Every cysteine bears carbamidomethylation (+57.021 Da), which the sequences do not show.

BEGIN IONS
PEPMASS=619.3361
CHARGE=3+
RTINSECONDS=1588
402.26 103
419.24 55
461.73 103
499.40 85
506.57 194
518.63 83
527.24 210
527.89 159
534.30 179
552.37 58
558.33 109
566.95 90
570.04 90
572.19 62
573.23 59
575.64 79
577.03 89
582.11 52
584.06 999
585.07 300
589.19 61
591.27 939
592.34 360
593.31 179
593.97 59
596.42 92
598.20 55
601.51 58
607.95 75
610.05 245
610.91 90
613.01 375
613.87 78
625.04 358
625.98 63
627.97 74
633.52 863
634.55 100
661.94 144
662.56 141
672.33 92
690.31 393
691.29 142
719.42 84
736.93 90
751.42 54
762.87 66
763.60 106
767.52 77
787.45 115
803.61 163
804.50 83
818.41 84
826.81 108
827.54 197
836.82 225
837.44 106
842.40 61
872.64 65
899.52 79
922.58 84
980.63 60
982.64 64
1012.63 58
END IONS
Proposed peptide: LAGEKPVNIMLVGDSGAGK
Confidence: 99%
Modified residues: none; Elemental formula: C80H138N22O26S; Calculated mass: 1854.9873 Da; Bond coverage: 10 of 18; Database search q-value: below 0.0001
Peak identities:
mz,ion
402.26,y9++ or y5-NH3
419.24,y5
461.73,b9++
499.40,b5
527.24,b10++
534.30,y6
558.33,y17+++
584.06,b11++
591.27,y7
592.34,y7 13C
596.42,b6
633.52,b12++
661.94,b13++
672.33,y8-H2O
690.31,y8
691.29,y8 13C
719.42,b14++
762.87,b15++
803.61,y9
804.50,y9 13C
836.82,y17++
922.58,b9

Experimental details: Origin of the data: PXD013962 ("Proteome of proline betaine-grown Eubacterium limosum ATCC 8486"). Organism of origin: Eubacterium limosum. Sample details: strain: ATCC 8486; material: cells; medium: defined medium with 50 mM proline betaine; treatment: growth substrate proline betaine. enzyme=trypsin. Analysis was carried out on Orbitrap Fusion. Fragment masses are of low resolution, good to about 0.5 m/z.